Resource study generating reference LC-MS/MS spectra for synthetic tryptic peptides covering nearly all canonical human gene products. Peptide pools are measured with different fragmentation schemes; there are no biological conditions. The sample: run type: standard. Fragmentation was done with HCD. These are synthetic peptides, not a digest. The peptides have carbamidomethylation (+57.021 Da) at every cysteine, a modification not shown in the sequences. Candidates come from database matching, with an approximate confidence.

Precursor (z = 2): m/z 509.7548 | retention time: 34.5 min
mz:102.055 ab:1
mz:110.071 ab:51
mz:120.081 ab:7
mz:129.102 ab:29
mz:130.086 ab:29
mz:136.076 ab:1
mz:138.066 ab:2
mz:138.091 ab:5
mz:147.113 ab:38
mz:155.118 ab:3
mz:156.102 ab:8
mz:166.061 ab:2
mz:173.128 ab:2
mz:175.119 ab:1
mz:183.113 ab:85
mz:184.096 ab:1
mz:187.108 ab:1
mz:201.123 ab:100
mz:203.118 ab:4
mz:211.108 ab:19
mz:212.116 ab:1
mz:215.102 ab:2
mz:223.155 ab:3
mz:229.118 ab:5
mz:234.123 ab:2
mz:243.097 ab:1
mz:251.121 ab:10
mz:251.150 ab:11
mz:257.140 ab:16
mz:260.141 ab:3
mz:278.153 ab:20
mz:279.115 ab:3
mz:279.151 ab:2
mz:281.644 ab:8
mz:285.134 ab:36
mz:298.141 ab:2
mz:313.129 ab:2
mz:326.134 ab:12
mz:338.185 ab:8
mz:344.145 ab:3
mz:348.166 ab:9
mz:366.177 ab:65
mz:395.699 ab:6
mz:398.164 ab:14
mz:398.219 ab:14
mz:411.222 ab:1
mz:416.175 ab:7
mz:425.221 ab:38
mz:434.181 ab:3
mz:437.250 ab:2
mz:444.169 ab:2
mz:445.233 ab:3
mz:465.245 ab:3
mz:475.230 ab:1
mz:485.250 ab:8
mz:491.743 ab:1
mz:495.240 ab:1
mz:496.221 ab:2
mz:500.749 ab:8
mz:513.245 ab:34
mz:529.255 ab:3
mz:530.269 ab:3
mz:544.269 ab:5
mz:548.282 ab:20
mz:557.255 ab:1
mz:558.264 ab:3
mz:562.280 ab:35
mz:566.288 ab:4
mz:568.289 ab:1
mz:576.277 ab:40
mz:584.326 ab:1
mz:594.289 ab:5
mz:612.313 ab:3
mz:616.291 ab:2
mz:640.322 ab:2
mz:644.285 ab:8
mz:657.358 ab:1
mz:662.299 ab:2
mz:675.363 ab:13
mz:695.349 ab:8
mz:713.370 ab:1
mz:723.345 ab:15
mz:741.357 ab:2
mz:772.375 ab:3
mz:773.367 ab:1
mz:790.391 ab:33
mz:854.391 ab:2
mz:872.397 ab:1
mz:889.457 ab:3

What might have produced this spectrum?
EVDLHFMK
Match probability: 0.99

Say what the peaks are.
y1 147.113 | y2 278.153 | y3 425.221 | y4 562.280 | y4++ 281.644 | y5 675.363 | y5++ 338.185 | y6 790.391 | y6++ 395.699 | y7 889.457 | y7++ 445.233 | b2 229.118 | b3 344.145 | b5 594.289 | b6 741.357 | b7 872.397 | y1-H2O 129.102 | y1-NH3 130.086 | y2-H2O 260.141 | y4-H2O 544.269 | y6-H2O 772.375 | y6-NH3 773.367 | b2-H2O 211.108 | b3-H2O 326.134 | b5-H2O 576.277 | b6-H2O 723.345 | b7-H2O 854.391 | a1 102.055 | a2 201.123 | p-H2O++ 500.749 | internal VD-CO 187.108 | internal VD 215.102 | internal LH-CO 223.155 | internal FM-CO 251.121 | internal LH 251.150 | internal HF-CO 257.140 | internal FM 279.115 | internal HF 285.134 | internal DLH 366.177 | internal LHF 398.219 | internal HFM 416.175 | internal VDLH 465.245 | internal DLHF 513.245 | internal LHFM 529.255 | immonium H 110.071 | immonium F 120.081

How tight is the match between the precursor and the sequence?
Taking 509.7550 as the calculated m/z, the error equals -0.3 ppm.

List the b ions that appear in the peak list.
b2, b3, b5, b6 and b7.

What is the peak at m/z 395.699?
Ion y6++ is the peak at m/z 395.699: the last 6 residues (DLHFMK), charge 2+.